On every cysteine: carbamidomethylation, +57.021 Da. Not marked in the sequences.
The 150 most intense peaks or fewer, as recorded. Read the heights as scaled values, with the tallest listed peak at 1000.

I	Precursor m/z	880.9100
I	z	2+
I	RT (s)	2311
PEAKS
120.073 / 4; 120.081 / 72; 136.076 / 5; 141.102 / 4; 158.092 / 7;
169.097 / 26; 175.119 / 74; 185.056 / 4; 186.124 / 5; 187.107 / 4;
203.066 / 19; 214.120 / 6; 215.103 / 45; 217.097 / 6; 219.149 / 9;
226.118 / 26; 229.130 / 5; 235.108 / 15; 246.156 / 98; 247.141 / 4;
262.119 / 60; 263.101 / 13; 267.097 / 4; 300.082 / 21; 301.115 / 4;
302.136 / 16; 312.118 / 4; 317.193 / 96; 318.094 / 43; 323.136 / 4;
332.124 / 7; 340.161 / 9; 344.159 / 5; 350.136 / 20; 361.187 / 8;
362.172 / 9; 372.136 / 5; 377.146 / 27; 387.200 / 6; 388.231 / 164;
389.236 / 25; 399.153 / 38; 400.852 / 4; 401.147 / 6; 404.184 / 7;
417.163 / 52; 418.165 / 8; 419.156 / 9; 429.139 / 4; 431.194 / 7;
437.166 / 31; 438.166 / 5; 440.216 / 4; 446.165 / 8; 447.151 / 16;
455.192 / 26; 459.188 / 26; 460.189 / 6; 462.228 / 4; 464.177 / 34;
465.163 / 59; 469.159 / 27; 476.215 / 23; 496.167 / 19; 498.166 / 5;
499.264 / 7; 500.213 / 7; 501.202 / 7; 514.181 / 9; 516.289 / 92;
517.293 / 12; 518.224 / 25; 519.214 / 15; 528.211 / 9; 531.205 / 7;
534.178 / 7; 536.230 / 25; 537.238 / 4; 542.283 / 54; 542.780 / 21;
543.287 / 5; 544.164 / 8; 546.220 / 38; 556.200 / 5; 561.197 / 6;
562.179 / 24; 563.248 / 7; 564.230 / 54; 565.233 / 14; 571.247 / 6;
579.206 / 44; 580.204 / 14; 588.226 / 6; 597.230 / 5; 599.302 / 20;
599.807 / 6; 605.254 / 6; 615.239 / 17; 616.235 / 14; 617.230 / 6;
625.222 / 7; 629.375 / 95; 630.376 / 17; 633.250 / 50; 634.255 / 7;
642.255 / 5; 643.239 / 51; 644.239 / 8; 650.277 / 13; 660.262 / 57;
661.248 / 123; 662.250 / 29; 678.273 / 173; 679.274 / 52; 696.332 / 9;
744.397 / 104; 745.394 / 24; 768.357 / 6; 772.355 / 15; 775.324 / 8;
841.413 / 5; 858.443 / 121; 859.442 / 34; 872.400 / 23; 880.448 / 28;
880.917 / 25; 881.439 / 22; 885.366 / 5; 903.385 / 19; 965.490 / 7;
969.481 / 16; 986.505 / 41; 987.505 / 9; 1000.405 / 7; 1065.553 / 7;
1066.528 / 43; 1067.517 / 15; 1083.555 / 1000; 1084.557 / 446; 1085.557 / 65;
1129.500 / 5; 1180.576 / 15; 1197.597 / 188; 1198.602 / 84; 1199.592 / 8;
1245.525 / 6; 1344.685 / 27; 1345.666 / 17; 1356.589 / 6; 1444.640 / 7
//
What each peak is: 1083.555 [y10]; 1084.557 [y10 isotope]; 1197.597 [y11]; 678.273 [b6]; 388.231 [y4]; 661.248 [b6-NH3]; 858.443 [y8]; 744.397 [y7]; 246.156 [y2]; 317.193 [y3]; 629.375 [y6]; 516.289 [y5]; 1198.602 [y11 isotope]; 175.119 [y1]; 120.081 [imm. F]; 1085.557 [y10 2nd isotope]; 262.119 [FN internal]; 465.163 [DSDF internal]; 660.262 [b6-H2O]; 564.230 [b5]; 542.283 [y10++]; 679.274 [b6 isotope]; 417.163 [b4]; 215.103 [b2]; 318.094 [DSD internal]; 1066.528 [y10-NH3]; 986.505 [y9]; 399.153 [b4-H2O]; 546.220 [b5-H2O]; 859.442 [y8 isotope]; 464.177 [SDFN internal]; 662.250 [b6-NH3 isotope]; 377.146 [DFN internal]; 226.118 [PQ internal]; 455.192 [PQND internal]; 389.236 [y4 isotope]; 880.917 [precursor++]; 745.394 [y7 isotope]; 872.400 [precursor-NH3++]; 542.780 [y10++ isotope]; 300.082 [DSD-H2O internal]; 599.302 [y11++]; 350.136 [SDF internal]; 203.066 [DS internal]; 903.385 [b8]; 630.376 [y6 isotope]; 302.136 [b3]; 969.481 [y9-NH3]; 1180.576 [y11-NH3]; 235.108 [DF-CO internal]; 565.233 [b5 isotope]; 263.101 [DF internal]; 650.277 [a6]; 517.293 [y5 isotope]; 340.161 [NPQ internal]; 696.332 [PQNDLQ internal]; 987.505 [y9 isotope]; 418.165 [b4 isotope]; 775.324 [b7]; 158.092 [y1-NH3]; 1444.640 [b13]; 332.124 [SDF-H2O internal]; 1065.553 [y10-H2O]; 1000.405 [b9-NH3]; 499.264 [y5-NH3]; 599.807 [y11++ isotope]; 214.120 [AAA internal]; 229.130 [y2-NH3]; 841.413 [y8-NH3]; 185.056 [DS-H2O internal]; 187.107 [a2]
Best match: VDSDFNPQNDLQAAAR 90%
Theoretical neutral mass: 1759.8125 Da | Cleavages seen: 14 of 15 | Protein match: Chromodomain-helicase-DNA-binding protein 1-like (CHD1L, Q86WJ1) | Location: 439-454 | Protein's organism: Homo sapiens | Observed mass: 1759.805 Da | Order not shown by the fragments: V1-D2

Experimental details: The sample material stems from Homo sapiens. MS2 fragmentation method: HCD.